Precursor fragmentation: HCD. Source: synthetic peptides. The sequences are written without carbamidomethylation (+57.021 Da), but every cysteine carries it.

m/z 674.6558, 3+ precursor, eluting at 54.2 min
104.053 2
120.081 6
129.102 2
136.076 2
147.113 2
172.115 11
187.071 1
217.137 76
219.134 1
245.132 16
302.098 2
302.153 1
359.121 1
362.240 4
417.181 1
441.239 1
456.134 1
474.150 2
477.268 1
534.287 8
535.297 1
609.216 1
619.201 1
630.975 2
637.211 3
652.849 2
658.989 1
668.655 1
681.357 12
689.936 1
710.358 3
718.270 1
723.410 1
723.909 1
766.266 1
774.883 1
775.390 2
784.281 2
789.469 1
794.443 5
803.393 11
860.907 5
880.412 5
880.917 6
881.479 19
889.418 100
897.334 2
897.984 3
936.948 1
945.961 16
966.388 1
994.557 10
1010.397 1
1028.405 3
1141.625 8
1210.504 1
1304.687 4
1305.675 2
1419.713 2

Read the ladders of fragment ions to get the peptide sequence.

Precursor at m/z 674.6558 and 3+, hence neutral mass 2020.946 Da.

y series, C-terminal end first, starting from the mass of water plus a proton (19.018):
y1 147.113: +128.095 = K
y3 362.240: +215.127 = perhaps K + S (order unknown)
y4 477.268: +115.028 = D
y5 534.287: +57.019 = G
y6 681.357: +147.070 = F
y7 794.443: +113.086 = L/I
y8 881.479: +87.036 = S
y9 994.557: +113.078 = L/I
y10 1141.625: +147.068 = F
y11 1304.687: +163.062 = Y
y12 1419.713: +115.026 = D
Remaining mass between the last y ion and MH+: 602.24 = a gap that this step does not resolve

The b-ion series, read from the N-terminus, with a start of 1.007 (one proton):
b2 245.132: +244.125 = perhaps F + P, or L/I + M (order unknown)
b3 302.153: +57.021 = G
b4 417.181: +115.028 = D
b 718.270: +301.089 = perhaps D + W (order unknown)
b 1028.405: +310.135 = perhaps F + Y (order unknown)

Across the two ladders, b 417.181 to the complement of y 1419.713: 186.07 = perhaps W, or A + D, or E + G (order unknown)

These singly charged ions give only part of the sequence: <244.125>GD<186.07>DYFLSLFGD<215.127>K. Read L as L or I.

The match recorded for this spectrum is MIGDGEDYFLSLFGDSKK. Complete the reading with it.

244.125 Da is MI, whose residues add up to 244.125.
186.07 Da is GE, whose residues add up to 186.064.
215.127 Da is SK, whose residues add up to 215.127.
Peptide mass: 2020.945 Da (calculated).

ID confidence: secure
Peak labels: 104.053 (Imm-M), 120.081 (Imm-F), 129.102 (y1-H2O), 136.076 (Imm-Y), 147.113 (y1), 187.071 (internal GE), 217.137 (a2), 245.132 (b2), 302.098 (internal DGE), 302.153 (b3), 359.121 (internal GDGE), 362.240 (y3), 417.181 (b4), 441.239 (y8²⁺), 477.268 (y4), 534.287 (y5), 630.975 (y17³⁺), 652.849 (y11²⁺), 668.655 (precursor-H2O³⁺), 681.357 (y6), 710.358 (y12²⁺), 718.270 (b7), 774.883 (y13²⁺), 775.390 (y13²⁺ iso1), 794.443 (y7), 803.393 (y14²⁺), 860.907 (y15²⁺), 880.412 (y16-H2O²⁺), 880.917 (y16-H2O²⁺ iso1), 881.479 (y8), 889.418 (y16²⁺), 936.948 (y17-H2O²⁺), 945.961 (y17²⁺), 994.557 (y9), 1010.397 (b9-H2O), 1028.405 (b9), 1141.625 (y10), 1210.504 (b11-H2O), 1304.687 (y11), 1419.713 (y12)